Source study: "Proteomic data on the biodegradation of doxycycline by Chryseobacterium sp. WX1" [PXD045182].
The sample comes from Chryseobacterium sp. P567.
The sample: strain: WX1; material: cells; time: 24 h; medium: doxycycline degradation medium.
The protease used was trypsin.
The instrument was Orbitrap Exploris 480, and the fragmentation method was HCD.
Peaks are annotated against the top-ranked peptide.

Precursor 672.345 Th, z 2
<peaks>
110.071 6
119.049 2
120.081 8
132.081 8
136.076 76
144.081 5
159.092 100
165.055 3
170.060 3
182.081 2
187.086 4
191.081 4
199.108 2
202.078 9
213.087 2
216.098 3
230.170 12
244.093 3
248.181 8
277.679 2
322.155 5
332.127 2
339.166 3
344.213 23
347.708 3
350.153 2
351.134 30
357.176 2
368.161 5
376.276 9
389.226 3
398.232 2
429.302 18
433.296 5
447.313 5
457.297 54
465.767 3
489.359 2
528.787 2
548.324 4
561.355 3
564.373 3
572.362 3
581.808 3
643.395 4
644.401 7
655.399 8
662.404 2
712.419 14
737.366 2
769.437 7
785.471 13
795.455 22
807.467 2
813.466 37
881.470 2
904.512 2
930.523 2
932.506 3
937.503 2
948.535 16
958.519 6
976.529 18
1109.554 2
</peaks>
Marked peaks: 159.092 (imm(W)) | 136.076 (imm(Y)) | 457.297 (b2) | 813.466 (b6) | 344.213 (b1) | 795.455 (b6-H2O) | 976.529 (b7) | 429.302 (a2) | 948.535 (a7) | 712.419 (b5) | 785.471 (a6) | 230.170 (tag ion) | 655.399 (b4) | 958.519 (b7-H2O) | 368.161 (y2) | 182.081 (y1) | 350.153 (y2-H2O) | 357.176 (internal PTGT) | 199.108 (internal PT)
Candidates:
1. (+229.16)-NIPTGTYWY (70%)
2. (+229.16)-NLPTGTYWY (30%)